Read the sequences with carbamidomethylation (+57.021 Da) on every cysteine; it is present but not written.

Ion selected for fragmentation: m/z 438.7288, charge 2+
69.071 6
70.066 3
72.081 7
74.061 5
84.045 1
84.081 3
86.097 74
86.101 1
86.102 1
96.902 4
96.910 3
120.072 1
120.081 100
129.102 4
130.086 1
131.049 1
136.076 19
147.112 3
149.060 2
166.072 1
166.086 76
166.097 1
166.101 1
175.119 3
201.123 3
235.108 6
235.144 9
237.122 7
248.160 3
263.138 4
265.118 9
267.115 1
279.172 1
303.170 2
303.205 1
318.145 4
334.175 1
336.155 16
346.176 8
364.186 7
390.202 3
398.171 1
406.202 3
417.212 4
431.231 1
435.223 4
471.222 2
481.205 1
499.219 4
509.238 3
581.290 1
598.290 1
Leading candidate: YVTYAIF
ID confidence: favoured
Could also be: n/a
Neutral mass: 875.443 Da
Assignments:
| m/z | ion |
|---|---|
| 72.081 | imm V |
| 74.061 | imm T |
| 86.097 | imm L/I |
| 120.081 | imm F |
| 136.076 | imm Y |
| 166.086 | y1 |
| 201.123 | int. VT |
| 235.108 | int. YA |
| 235.144 | a2 |
| 237.122 | int. TY-CO |
| 263.138 | b2 |
| 265.118 | int. TY |
| 279.172 | y2 |
| 318.145 | int. TYA-H2O |
| 336.155 | int. TYA |
| 346.176 | b3-H2O |
| 364.186 | b3 |
| 435.223 | int. VTYA |
| 509.238 | b4-H2O |
| 598.290 | b5 |

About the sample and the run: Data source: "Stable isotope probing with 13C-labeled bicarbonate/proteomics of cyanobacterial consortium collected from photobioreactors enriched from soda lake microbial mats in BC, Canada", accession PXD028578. Species: Phormidium sp. OSCR. The sample: material: cell pellet; treatment: 13C-bicarbonate (2% 13C); setting: stirred photobioreactor, 16:8 h light:dark. Protease: trypsin. Acquisition: HCD on Q Exactive.